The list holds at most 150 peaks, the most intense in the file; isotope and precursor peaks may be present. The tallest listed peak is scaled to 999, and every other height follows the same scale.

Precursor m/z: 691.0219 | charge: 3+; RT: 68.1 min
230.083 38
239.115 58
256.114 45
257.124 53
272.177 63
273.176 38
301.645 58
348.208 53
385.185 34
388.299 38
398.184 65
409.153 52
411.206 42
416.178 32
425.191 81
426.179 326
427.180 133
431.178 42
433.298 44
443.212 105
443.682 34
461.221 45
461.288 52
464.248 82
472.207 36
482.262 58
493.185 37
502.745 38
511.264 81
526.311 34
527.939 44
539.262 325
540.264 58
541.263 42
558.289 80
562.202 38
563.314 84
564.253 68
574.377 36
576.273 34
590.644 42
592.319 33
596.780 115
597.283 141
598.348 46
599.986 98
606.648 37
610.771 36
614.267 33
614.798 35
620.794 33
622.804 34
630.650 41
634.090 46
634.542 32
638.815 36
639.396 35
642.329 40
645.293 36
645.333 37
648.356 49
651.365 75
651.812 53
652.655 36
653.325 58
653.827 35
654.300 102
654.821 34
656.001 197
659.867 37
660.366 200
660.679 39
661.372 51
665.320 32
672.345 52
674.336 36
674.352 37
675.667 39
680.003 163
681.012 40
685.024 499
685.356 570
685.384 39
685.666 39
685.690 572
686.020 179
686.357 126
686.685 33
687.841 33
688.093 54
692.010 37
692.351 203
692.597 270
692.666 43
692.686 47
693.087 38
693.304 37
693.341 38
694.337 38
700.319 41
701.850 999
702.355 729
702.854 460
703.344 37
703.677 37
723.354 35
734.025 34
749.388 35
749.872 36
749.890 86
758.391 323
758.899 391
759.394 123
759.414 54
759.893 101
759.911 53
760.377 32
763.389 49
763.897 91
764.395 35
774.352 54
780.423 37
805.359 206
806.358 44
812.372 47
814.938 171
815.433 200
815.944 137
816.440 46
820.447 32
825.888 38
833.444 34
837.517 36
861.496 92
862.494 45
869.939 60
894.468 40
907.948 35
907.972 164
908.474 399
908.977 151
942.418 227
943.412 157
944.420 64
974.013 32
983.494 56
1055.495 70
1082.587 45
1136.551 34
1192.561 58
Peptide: QQWILPIHIHC[Carbamidomethyl]YTFSK
Match confidence: 99%
Also possible: none found
Monoisotopic mass: 2070.0509 Da
Cleavages seen: 11 of 15
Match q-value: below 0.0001
Order not shown by the fragments: T13-K16
Ion assignments:
b2-H2O+ 239.115
b2+ 257.124
b3-H2O+ 425.191
b3-NH3+ 426.179
b3-NH3+ isotope 427.180
b3+ 443.212
internal LPIH 461.288
y4-H2O+ 464.248
y4+ 482.262
b4-NH3+ 539.262
b4-NH3+ isotope 540.264
b4-NH3+ 2nd isotope 541.263
y9++ 596.780
y9++ isotope 597.283
internal PIHIH 598.348
y5+ 645.333
b5-H2O+ 651.365
y10++ 653.325
y10++ isotope 653.827
prec-H2O+++ 685.024
prec-H2O+++ isotope 685.356
prec-H2O+++ 2nd isotope 685.690
prec-H2O+++ 3rd isotope 686.020
y11-NH3++ 693.341
y11++ 701.850
y11++ isotope 702.355
y11++ 2nd isotope 702.854
b6-NH3+ 749.388
y12-NH3++ 749.872
y12++ 758.391
y12++ isotope 758.899
y12++ 2nd isotope 759.394
y12++ 3rd isotope 759.893
y6+ 805.359
y6+ isotope 806.358
y13++ 814.938
y13++ isotope 815.433
b7-H2O+ 861.496
b7-H2O+ isotope 862.494
y14++ 907.972
y7+ 942.418
y8+ 1055.495
y9+ 1192.561

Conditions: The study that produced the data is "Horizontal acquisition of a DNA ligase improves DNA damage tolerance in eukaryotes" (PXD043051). Source species: Adineta vaga. Recorded for this sample: material: whole animal soluble protein extract. Proteolysis: trypsin. The data come from timsTOF Pro.